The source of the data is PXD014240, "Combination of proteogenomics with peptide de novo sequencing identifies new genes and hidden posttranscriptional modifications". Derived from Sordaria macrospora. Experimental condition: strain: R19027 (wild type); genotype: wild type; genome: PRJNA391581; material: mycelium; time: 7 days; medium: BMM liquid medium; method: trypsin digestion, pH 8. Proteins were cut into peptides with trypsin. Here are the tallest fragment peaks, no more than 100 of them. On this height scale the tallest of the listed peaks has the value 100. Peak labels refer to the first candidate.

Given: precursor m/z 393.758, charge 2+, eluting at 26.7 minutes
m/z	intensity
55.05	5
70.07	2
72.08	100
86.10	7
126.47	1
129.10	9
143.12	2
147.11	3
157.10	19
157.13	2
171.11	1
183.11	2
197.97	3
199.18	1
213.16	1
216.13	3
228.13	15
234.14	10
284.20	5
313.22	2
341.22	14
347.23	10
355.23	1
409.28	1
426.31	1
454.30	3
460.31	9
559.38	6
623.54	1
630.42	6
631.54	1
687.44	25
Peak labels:
mz,ion
147.11,y1 +K
234.14,y2 +S
347.23,y3 +L
460.31,y4 +L
559.38,y5 +V
630.42,y6 +A
687.44,y7 +G
157.10,b2 +VG
228.13,b3 +A
216.13,y2-H2O
129.10,a2
143.12,int AV-CO
171.11,int AV
213.16,int VL
284.20,int AVL
341.22,int GAVL
72.08,Imm-V
86.10,Imm-L/I
Candidate: VGAVLLSK
Probability: 99%
Chemical formula: C36H67N9O10 | Calculated mass: 785.5011 Da | Bonds covered: 7 of 7 | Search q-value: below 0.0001 | Species: Sordaria macrospora | Neutral mass: 785.501 Da | Order taken from the database: none